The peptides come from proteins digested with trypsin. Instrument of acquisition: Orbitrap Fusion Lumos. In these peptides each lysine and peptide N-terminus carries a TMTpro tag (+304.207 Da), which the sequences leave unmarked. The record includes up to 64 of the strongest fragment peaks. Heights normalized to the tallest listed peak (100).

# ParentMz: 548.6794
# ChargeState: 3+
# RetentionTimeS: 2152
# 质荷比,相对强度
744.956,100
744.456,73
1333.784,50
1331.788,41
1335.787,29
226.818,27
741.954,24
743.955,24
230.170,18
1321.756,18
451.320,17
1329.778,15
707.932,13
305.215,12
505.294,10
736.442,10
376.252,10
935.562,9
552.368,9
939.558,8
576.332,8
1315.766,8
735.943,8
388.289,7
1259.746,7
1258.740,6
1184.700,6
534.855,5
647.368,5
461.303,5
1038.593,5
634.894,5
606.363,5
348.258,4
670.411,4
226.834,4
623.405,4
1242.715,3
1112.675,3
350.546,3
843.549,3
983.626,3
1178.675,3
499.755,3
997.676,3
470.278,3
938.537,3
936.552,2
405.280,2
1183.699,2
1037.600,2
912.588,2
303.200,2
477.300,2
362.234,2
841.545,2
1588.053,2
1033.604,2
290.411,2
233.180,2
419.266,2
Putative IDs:
* AEAANKK | strong
Monoisotopic mass: 1643.0188 Da
Mass error: -1.5 ppm
Bonds covered: 5 of 6
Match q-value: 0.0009
Residues the ladder does not order: N5-K6
Peak annotations: 305.22 cleaved tag, 348.26 a1, 376.25 b1, 451.32 y1, 477.30 a2, 505.29 b2, 534.86 y4²⁺, 576.33 b3, 634.89 y6²⁺, 647.37 b4